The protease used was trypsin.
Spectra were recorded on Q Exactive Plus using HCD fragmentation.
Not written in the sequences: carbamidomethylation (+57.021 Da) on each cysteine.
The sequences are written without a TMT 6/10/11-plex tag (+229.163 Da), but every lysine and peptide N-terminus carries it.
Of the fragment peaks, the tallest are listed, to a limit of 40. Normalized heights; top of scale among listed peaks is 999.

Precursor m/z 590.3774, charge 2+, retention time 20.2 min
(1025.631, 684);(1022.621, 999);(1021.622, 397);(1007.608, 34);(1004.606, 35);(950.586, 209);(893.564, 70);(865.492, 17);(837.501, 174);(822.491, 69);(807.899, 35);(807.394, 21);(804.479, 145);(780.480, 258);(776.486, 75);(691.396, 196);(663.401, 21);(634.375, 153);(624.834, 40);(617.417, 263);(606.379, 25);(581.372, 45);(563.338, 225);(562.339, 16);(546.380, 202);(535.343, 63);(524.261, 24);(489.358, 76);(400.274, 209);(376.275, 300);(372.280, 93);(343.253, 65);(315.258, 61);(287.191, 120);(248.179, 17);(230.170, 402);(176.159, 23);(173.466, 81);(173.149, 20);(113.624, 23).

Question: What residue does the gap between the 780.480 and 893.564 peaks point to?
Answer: The residue matching the gap of 113.084 is leucine or isoleucine (L/I), residue mass 113.084.

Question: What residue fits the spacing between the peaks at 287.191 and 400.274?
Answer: The gap equals 113.083 and corresponds to leucine or isoleucine (L/I), which has a residue mass of 113.084.

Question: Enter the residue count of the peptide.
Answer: A total of 7 residues.

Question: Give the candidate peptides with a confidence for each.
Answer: GLYAGIK
Confidence: 99%

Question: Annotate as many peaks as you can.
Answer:
| m/z | ion |
|---|---|
| 230.170 | cleaved tag |
| 376.275 | y1 |
| 617.417 | y4 |
| 780.480 | y5 |
| 563.338 | b3 |
| 400.274 | b2 |
| 546.380 | y3 |
| 691.396 | b5 |
| 634.375 | b4 |
| 804.479 | b6 |
| 287.191 | b1 |
| 372.280 | a2 |
| 489.358 | y2 |
| 776.486 | a6 |
| 893.564 | y6 |
| 535.343 | a3 |
| 581.372 | parent-H2O++ |
| 606.379 | a4 |
| 663.401 | a5 |

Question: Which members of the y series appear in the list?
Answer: y1, y2, y3, y4, y5 and y6.

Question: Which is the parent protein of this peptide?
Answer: Ysc84 actin-binding domain-containing protein (CTHT_0020290, G0S3A4, Chaetomium thermophilum), residues 348 to 354.

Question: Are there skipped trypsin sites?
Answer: No site was missed.